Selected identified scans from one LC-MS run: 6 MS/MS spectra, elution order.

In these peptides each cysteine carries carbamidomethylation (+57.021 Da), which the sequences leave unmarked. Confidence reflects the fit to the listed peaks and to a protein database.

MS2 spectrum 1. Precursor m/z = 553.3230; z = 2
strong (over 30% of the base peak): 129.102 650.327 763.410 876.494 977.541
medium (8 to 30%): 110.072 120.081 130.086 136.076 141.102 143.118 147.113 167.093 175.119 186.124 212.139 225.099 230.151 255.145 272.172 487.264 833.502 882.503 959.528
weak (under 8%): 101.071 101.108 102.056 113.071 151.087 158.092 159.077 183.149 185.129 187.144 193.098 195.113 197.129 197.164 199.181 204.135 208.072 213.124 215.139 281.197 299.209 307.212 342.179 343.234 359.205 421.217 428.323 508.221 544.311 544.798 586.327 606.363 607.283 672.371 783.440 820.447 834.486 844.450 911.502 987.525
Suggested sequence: KTIIYQSPR (0.99)
Elemental formula: C50H84N14O14; Bond coverage: 8 of 8
Annotation:
mz,ion
175.119,y(1) +R
272.172,y(2) +P
359.205,y(3) +S
487.264,y(4) +Q
650.327,y(5) +Y
763.410,y(6) +I
876.494,y(7) +I
977.541,y(8) +T
230.151,b(2) +KT
343.234,b(3) +I
158.092,y(1)-NH3
255.145,y(2)-NH3
342.179,y(3)-NH3
959.528,y(8)-H2O
212.139,b(2)-H2O
213.124,b(2)-NH3
101.108,a(1)
187.144,int TI-CO
197.129,int TI-H2O
215.139,int TI
101.071,imm(Q)
136.076,imm(Y)

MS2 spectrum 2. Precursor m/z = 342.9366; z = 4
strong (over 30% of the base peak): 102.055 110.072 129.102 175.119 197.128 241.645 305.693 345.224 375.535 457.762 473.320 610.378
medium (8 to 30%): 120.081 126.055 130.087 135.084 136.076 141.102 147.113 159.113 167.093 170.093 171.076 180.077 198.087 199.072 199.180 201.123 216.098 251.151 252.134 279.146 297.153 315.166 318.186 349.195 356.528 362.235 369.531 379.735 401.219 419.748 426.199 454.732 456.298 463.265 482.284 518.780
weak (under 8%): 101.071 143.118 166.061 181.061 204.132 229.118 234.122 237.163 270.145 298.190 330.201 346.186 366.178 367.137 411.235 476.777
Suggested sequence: QSVESDIHGLRK (0.99)
Elemental formula: C57H97N19O20; Bond coverage: 8 of 11
Annotation:
mz,ion
147.113,y(1) +K
473.320,y(4) +GLR
237.163,y(4)²⁺
610.378,y(5) +H
305.693,y(5)²⁺
204.132,y(5)³⁺
362.235,y(6)²⁺ +I
419.748,y(7)²⁺ +D
463.265,y(8)²⁺ +S
216.098,b(2) +QS
315.166,b(3) +V
129.102,y(1)-H2O
130.087,y(1)-NH3
456.298,y(4)-NH3
411.235,y(7)-NH3²⁺
518.780,y(9)-H2O²⁺
198.087,b(2)-H2O
199.072,b(2)-NH3
297.153,b(3)-H2O
426.199,b(4)-H2O
101.071,a(1)
201.123,int VE-CO
229.118,int VE
251.151,int IH
366.178,int DIH
102.055,imm(E)
110.072,imm(H)

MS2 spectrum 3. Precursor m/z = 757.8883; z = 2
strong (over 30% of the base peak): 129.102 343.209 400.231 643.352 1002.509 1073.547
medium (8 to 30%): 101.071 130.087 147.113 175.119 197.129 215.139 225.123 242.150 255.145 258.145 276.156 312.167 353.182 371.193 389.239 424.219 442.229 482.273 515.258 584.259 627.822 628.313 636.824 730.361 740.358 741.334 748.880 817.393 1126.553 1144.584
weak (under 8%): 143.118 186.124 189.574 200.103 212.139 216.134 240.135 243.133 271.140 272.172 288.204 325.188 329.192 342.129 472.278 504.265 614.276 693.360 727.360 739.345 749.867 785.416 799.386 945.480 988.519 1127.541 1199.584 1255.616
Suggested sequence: ELQAAGKSPEDIEK (0.99)
Elemental formula: C64H107N17O25; Bond coverage: 12 of 13
Annotation:
mz,ion
147.113,y(1) +K
276.156,y(2) +E
389.239,y(3) +I
504.265,y(4) +D
730.361,y(6) +PE
817.393,y(7) +S
945.480,y(8) +K
1002.509,y(9) +G
1073.547,y(10) +A
1144.584,y(11) +A
636.824,y(12)²⁺ +Q
693.360,y(13)²⁺ +L
243.133,b(2) +EL
371.193,b(3) +Q
442.229,b(4) +A
785.416,b(8)
129.102,y(1)-H2O
130.087,y(1)-NH3
258.145,y(2)-H2O
799.386,y(7)-H2O
1255.616,y(12)-NH3
627.822,y(12)-H2O²⁺
628.313,y(12)-NH3²⁺
225.123,b(2)-H2O
353.182,b(3)-H2O
424.219,b(4)-H2O
215.139,a(2)
748.880,p-H2O²⁺
186.124,int GK
200.103,int QA
216.134,int KS
242.150,int LQ
271.140,int QAA
342.129,int PED
584.259,int PEDIE
101.071,imm(Q)

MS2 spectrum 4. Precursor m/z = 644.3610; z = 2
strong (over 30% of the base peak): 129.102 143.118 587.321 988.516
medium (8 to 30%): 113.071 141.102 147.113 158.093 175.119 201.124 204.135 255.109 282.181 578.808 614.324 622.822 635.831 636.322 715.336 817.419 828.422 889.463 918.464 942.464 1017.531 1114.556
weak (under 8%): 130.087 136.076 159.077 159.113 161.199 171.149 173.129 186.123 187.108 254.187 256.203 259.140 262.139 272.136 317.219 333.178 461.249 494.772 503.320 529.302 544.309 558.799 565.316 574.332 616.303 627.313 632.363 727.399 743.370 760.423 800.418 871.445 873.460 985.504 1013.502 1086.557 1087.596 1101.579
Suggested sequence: LSVVEQEKIDK (0.99)
Elemental formula: C56H98N14O20; Bond coverage: 8 of 10
Annotation:
mz,ion
147.113,y(1) +K
262.139,y(2) +D
503.320,y(4) +KI
632.363,y(5) +E
760.423,y(6) +Q
889.463,y(7) +E
494.772,y(8)²⁺ +V
1087.596,y(9) +V
544.309,y(9)²⁺
201.124,b(2) +LS
129.102,y(1)-H2O
130.087,y(1)-NH3
871.445,y(7)-H2O
578.808,y(10)-H2O²⁺
282.181,b(3)-H2O
173.129,a(2)

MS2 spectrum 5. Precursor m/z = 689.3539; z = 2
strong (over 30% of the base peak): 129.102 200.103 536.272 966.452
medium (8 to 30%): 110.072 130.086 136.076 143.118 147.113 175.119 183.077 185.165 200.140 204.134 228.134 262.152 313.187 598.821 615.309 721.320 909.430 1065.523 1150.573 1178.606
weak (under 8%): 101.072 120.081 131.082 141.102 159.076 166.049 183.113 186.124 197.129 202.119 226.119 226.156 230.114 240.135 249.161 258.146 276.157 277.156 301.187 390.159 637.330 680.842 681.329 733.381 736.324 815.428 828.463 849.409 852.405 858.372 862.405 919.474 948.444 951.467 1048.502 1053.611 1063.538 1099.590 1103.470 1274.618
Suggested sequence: AQIVGGTNTPYEK (0.99)
Elemental formula: C60H96N16O21; Bond coverage: 8 of 12
Annotation:
mz,ion
147.113,y(1) +K
276.157,y(2) +E
536.272,y(4) +PY
852.405,y(7) +TNT
909.430,y(8) +G
966.452,y(9) +G
1065.523,y(10) +V
1178.606,y(11) +I
200.103,b(2) +AQ
313.187,b(3) +I
129.102,y(1)-H2O
130.086,y(1)-NH3
258.146,y(2)-H2O
948.444,y(9)-H2O
1048.502,y(10)-NH3
183.077,b(2)-NH3
680.842,p-NH3²⁺
131.082,int GT-CO
159.076,int GT
101.072,imm(Q)
136.076,imm(Y)

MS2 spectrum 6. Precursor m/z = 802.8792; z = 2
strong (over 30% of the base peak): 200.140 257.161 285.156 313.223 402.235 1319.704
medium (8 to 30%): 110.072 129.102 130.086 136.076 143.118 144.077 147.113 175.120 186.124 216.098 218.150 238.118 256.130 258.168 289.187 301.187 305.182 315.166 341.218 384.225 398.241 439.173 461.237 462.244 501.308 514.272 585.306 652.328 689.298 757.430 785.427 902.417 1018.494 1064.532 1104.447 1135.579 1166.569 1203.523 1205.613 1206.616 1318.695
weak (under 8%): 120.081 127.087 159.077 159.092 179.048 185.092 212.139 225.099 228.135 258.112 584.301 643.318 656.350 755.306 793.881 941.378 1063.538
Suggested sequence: WDHSQTWYVPSAK (0.99)
Elemental formula: C75H101N19O21; Bond coverage: 9 of 12
Annotation:
mz,ion
147.113,y(1) +K
218.150,y(2) +A
305.182,y(3) +S
402.235,y(4) +P
501.308,y(5) +V
1166.569,y(10)
652.328,y(11)²⁺ +H
439.173,b(3) +WDH
755.306,b(6) +SQT
941.378,b(7) +W
1104.447,b(8) +Y
1203.523,b(9) +V
129.102,y(1)-H2O
130.086,y(1)-NH3
200.140,y(2)-H2O
384.225,y(4)-H2O
643.318,y(11)-H2O²⁺
793.881,p-H2O²⁺
238.118,int PSA-H2O
256.130,int PSA
110.072,imm(H)
136.076,imm(Y)
159.092,imm(W)

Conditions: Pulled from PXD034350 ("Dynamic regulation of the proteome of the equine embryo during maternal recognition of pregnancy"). The sample analysed here came from Equus caballus. The study examines how the proteome and transcriptome of the equine embryo change during maternal recognition of pregnancy. Embryos were collected by uterine flushing from mares on days 10 to 13 after ovulation, and proteins were compared mainly between small (≤5 mm) and large (≥7 mm) embryos. Recorded for this sample: material: embryo (conceptus). Digestion: trypsin. Run on Q Exactive HF, fragmented with HCD.